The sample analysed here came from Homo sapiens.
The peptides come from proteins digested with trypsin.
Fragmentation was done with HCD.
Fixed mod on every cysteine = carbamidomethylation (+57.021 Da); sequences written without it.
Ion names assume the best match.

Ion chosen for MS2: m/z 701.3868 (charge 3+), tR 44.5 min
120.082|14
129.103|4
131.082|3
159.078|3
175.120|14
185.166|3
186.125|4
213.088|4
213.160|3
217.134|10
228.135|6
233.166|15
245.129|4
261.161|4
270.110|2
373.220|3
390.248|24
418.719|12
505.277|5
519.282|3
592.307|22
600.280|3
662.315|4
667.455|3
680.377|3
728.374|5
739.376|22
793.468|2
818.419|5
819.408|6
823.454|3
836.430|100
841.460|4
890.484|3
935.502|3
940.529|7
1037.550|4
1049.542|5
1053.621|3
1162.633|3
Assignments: 175.12 y1 +R | 390.25 y3 +SK | 505.28 y4 +D | 592.31 y5 +S | 739.38 y6 +F | 836.43 y7 +P | 418.72 y7^2 | 935.50 y8 +V | 1049.54 y9 +N | 1162.63 y10 +L | 261.16 b2 +LF | 600.28 b5 +DSH | 728.37 b6 +K | 841.46 b7 +L | 940.53 b8 +V | 1053.62 b9 +L | 373.22 y3-NH3 | 818.42 y7-H2O | 819.41 y7-NH3 | 823.45 b7-H2O | 233.17 a2 | 185.17 LV-CO internal | 213.16 LV internal | 217.13 PF-CO internal | 228.14 LN internal | 245.13 PF internal | 662.32 PFSDSK internal | 120.08 F immonium
Proposed sequence: LFDSHKLVLNVPFSDSKR (confidence 0.99)
PTMs: none; Bonds covered: 13 of 17; Observed mass: 2101.139 Da; Residues whose order the peaks leave open: L1-F2, D3-H5, S16-K17